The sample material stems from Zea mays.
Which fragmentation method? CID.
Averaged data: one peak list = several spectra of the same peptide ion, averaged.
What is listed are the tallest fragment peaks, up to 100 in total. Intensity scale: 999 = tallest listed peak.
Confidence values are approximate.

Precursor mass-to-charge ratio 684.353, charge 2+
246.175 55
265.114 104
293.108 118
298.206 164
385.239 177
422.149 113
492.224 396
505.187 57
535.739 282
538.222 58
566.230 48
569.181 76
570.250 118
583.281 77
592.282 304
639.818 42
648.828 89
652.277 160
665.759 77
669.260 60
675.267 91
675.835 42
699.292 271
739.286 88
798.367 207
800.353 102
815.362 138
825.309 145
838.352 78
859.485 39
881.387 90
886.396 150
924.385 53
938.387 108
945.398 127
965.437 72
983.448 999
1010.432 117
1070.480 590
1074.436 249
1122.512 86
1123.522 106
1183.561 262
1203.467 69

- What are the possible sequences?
  AIISPAMHEGDVK
P(correct): 99%
Not ruled out: nothing close

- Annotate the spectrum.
  y2 246.175, y7 815.362, y8 886.396, y9 983.448, y9²⁺ 492.224, y10 1070.480, y10²⁺ 535.739, y11 1183.561, y11²⁺ 592.282, y12²⁺ 648.828, b3 298.206, b4 385.239, b11 1122.512, y9-H2O 965.437, y11-H2O²⁺ 583.281, y12-H2O²⁺ 639.818, precursor-NH3²⁺ 675.835, int. PAMHE 566.230, b11 iso1 1123.522

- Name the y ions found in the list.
  y2, y7, y8, y9, y10, y11 and y12.

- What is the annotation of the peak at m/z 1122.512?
  m/z 1122.512: b11, the first 11 residues (AIISPAMHEGD), charge 1+.

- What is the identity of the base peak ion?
  The peak at m/z 983.448 is y9: the last 9 residues (PAMHEGDVK), charge 1+.

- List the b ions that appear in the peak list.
  b3, b4 and b11.